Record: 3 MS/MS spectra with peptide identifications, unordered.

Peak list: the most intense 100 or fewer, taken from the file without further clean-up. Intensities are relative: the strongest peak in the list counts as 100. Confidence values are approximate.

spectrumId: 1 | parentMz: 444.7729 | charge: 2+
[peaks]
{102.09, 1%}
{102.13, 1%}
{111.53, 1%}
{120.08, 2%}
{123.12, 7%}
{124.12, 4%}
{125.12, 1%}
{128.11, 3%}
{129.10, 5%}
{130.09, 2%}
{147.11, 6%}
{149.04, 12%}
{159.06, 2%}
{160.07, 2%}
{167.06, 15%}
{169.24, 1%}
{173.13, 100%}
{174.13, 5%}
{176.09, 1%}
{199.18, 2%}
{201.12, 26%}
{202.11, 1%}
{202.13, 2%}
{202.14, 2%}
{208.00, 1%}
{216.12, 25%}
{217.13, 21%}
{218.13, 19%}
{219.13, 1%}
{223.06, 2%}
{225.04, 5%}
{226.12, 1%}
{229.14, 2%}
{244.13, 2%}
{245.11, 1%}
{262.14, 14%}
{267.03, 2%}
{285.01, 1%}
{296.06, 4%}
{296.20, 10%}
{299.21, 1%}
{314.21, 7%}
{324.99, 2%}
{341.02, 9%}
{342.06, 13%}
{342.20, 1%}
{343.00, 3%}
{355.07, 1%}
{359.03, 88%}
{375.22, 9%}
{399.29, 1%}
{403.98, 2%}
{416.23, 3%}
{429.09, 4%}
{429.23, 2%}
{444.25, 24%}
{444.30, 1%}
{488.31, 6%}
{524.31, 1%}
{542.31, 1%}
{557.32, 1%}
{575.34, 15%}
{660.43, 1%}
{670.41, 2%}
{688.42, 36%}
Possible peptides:
1. SIISLLDK - 95%
Ion assignments: y1-H2O = 129.10, y1-NH3 = 130.09, y1 = 147.11, a2 = 173.13, a2+i = 174.13, b2 = 201.12, b2+i = 202.13, y2-H2O = 244.13, y2-NH3 = 245.11, y2 = 262.14, b3-H2O = 296.20, b3 = 314.21, int(LLD) = 342.20, y3 = 375.22, int(SLLD) = 429.23, y4 = 488.31, y5 = 575.34, y6-H2O = 670.41, y6 = 688.42

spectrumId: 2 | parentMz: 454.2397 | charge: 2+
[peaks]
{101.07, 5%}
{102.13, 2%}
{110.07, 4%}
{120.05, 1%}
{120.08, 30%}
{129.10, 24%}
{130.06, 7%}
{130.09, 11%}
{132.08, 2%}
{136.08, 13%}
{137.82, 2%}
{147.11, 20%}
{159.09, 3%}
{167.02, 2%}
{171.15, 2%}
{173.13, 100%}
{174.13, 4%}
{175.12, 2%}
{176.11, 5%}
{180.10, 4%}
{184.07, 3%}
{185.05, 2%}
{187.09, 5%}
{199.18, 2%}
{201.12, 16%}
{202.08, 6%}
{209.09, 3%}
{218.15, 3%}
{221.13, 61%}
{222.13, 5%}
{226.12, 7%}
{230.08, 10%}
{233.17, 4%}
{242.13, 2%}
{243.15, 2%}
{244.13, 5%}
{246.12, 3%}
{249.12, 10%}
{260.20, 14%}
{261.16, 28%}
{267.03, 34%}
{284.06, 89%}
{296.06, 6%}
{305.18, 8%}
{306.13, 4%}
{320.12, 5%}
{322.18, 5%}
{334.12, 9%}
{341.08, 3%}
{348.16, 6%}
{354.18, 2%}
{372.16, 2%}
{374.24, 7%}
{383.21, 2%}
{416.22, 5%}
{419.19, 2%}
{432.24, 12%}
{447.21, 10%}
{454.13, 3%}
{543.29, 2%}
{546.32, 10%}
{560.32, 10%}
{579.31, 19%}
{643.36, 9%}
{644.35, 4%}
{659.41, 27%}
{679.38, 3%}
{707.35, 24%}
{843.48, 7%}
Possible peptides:
1. SLM[+15.9949]WINK - 85%
From protein: Cannabinoid receptor-interacting protein 1a (cnrip1a, Q6DBX3) | Residues: 152-158 | Organism: Danio rerio
Ion assignments: y1-H2O = 129.10, y1-NH3 = 130.09, y1 = 147.11, immonium W = 159.09, a2 = 173.13, a2+i = 174.13, b2 = 201.12, y2-H2O = 243.15, y2-NH3 = 244.13, y2 = 261.16, y5-CH4SO(2+) = 322.18, b3 = 348.16, y5(2+) = 354.18, y3 = 374.24, int(LM[+15.9949]W) = 447.21, y4-NH3 = 543.29, y4 = 560.32, y5-CH4SO = 643.36, y5 = 707.35

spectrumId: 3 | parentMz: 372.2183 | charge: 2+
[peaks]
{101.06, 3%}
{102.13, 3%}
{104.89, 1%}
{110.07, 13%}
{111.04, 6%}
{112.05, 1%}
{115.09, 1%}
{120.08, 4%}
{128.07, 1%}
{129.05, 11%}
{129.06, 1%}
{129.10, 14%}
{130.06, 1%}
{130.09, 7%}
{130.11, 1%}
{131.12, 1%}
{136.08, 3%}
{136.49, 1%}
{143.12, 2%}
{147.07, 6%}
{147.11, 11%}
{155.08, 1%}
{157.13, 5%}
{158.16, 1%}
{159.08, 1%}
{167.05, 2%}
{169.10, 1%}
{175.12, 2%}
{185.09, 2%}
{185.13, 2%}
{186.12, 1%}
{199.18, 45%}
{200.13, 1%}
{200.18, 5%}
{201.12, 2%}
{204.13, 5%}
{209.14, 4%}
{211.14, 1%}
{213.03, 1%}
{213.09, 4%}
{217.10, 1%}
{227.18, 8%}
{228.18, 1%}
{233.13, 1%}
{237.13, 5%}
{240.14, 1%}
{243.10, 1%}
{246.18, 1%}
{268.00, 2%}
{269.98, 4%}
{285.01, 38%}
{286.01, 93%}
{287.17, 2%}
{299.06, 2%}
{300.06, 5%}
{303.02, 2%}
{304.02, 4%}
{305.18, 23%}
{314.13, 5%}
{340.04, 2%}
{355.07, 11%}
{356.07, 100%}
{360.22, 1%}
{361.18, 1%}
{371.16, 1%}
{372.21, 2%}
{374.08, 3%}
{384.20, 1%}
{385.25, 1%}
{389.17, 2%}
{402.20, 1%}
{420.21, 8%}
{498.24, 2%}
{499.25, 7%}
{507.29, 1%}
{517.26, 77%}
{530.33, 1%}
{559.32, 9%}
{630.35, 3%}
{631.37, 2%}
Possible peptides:
1. LLPDTGK - 95%
From protein: Collagen alpha-1(XII) chain (col12a1a, A0AB32TBL0) | Residues: 2586-2592 | Organism: Danio rerio
Ion assignments: y1-H2O = 129.10, y1-NH3 = 130.09, y1-H2O+i = 130.11, y1 = 147.11, y2-H2O = 186.12, a2 = 199.18, a2+i = 200.18, y2 = 204.13, b2 = 227.18, b2+i = 228.18, y3-H2O = 287.17, y3 = 305.18, int(PDT) = 314.13, int(PDTG) = 371.16, y4-H2O = 402.20, y4 = 420.21, y5-H2O = 499.25, y5 = 517.26, y6 = 630.35

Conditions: The sample is from Danio rerio. The study tests how loss of Opa1, the gene behind autosomal optic atrophy, affects mitochondrial proteins in vivo, using zebrafish opa1 crispant larvae. Heads of opa1 crispant and buffer-injected control larvae at about 123 hours post fertilisation were compared by label-free proteomics. Recorded for this sample: material: larval heads. Proteolytic enzyme: trypsin. MS used: Q Exactive. Processing: isotope clusters collapsed and converted to charge 1; other peaks left as measured.